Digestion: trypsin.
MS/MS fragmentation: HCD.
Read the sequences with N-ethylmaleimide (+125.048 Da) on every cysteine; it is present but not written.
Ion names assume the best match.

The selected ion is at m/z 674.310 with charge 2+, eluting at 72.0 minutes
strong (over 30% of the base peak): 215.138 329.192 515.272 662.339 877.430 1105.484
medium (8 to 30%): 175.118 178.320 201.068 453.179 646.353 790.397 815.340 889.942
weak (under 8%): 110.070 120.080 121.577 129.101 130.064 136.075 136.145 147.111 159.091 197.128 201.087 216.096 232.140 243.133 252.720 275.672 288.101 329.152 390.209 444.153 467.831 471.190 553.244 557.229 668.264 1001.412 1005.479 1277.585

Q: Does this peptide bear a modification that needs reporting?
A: No.

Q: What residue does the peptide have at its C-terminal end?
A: Arginine, written R.

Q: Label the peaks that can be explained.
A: 175.12 is y1 +R, 232.14 is y2 +G, 329.19 is y3 +P, 515.27 is y4 +W, 662.34 is y5 +F, 790.40 is y6 +Q, 877.43 is y7 +S, 1105.48 is y8 +C, 553.24 is y8++, 243.13 is b2 +EL, 471.19 is b3 +C, 453.18 is b3-H2O, 668.26 is b5-H2O, 815.34 is b6-H2O, 1001.41 is b7-H2O, 215.14 is a2, 216.10 is int. SQ, 444.15 is int. CSQ, 120.08 is imm F, 159.09 is imm W

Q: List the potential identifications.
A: ELCSQFWPGR (very high)

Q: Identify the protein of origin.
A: Amidohydrolase 3 domain-containing protein (AAT19DRAFT_15068, A0A2T0A9L7, Rhodotorula toruloides), residues 444 to 453; it is shared, with other genes numbering 3.

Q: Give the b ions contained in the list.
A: b2 and b3.